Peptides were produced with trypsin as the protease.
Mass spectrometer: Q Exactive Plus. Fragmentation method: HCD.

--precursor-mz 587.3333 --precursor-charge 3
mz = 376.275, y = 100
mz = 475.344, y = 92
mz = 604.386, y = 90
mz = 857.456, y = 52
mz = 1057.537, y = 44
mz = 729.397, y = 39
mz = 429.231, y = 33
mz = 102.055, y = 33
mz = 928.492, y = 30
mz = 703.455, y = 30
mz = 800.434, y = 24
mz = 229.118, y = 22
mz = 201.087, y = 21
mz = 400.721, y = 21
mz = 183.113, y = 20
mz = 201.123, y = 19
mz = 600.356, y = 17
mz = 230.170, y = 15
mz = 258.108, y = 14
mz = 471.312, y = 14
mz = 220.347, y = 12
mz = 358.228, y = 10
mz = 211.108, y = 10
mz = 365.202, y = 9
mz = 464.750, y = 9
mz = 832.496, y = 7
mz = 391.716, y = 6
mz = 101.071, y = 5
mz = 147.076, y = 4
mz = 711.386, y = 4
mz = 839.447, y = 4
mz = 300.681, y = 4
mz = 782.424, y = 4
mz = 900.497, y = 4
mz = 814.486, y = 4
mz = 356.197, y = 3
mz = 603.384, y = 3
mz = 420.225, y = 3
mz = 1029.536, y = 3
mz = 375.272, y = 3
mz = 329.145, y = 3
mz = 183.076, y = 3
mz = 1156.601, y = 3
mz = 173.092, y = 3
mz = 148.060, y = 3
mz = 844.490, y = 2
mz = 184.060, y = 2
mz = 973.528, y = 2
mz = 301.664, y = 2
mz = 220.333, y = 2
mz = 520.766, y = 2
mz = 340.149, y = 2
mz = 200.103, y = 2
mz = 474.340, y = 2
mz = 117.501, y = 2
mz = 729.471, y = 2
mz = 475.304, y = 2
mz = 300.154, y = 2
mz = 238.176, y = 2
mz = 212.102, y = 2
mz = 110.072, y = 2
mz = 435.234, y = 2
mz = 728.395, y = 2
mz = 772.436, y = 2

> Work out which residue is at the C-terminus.
That is lysine (K).

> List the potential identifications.
[TMT6plex]-QLEEAGAEVEVK[TMT6plex] 99%

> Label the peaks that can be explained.
y1+	376.275
y2+	475.344
y2++	238.176
y3+	604.386
y4+	703.455
y5+	832.496
b1+	358.228
b2+	471.312
b3+	600.356
b4+	729.397
b5+	800.434
b6+	857.456
b7+	928.492
b8+	1057.537
b9+	1156.601
y5-H2O+	814.486
b4-H2O+	711.386
b5-H2O+	782.424
b6-H2O+	839.447
a5+	772.436
a7+	900.497
a8+	1029.536
internal-EA-CO	173.092
internal-EA-H2O	183.076
internal-AGA	200.103
internal-EA	201.087
internal-EV-CO	201.123
internal-EV-H2O	211.108
internal-EV	229.118
internal-EAG	258.108
internal-AEV	300.154
internal-EAGA	329.145
immonium Q	101.071
immonium E	102.055
intact tag	230.170

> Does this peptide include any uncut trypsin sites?
No, none.

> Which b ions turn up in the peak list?
b1, b2, b3, b4, b5, b6, b7, b8 and b9.

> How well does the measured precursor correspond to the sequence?
Calculated m/z 587.3329 implies an error of +0.7 ppm.